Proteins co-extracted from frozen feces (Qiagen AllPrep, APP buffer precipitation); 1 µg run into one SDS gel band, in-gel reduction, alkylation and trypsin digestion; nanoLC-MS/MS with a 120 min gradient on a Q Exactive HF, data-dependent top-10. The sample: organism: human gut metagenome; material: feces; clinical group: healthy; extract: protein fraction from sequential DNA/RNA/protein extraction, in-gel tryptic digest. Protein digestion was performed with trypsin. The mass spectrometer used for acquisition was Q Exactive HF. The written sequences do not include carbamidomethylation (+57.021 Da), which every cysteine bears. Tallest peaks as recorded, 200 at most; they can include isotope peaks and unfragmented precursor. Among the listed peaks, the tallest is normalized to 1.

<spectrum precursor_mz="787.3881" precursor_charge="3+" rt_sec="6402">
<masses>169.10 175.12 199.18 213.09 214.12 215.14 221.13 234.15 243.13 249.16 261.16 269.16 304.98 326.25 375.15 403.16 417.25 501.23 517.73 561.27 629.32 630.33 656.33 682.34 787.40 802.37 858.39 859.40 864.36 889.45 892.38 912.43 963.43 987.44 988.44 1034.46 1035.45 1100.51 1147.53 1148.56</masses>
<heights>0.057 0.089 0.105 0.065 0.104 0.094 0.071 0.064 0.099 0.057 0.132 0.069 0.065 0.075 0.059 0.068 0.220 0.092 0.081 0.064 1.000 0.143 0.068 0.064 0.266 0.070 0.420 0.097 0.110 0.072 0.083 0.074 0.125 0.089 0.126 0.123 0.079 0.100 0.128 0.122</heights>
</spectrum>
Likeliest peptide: AAAMEGADFVALILEGGDPN(+0.98)GVNK
Estimated confidence: 0.90
Other possibilities: none
PTMs: deamidation on N20; Calculated mass: 2359.1366 Da; Mass error: +2.5 ppm; Cleavages seen: 11 of 23; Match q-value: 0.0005; Measured neutral mass: 2359.142 Da; Order not fixed by the main ion series: M4-F9, G16-D18, P19-N20, G21-V22, N23-K24
Matched peaks: [(213.09, "int(DP)"), (214.12, "b3"), (215.14, "int(LE-CO)"), (243.13, "int(LE)"), (261.16, "y2"), (403.16, "int(AAME)"), (417.25, "y4"), (629.32, "y6"), (630.33, "y6 isotope"), (858.39, "y9"), (864.36, "b9"), (963.43, "b10"), (987.44, "y10"), (1034.46, "b11"), (1100.51, "y11"), (1147.53, "b12")]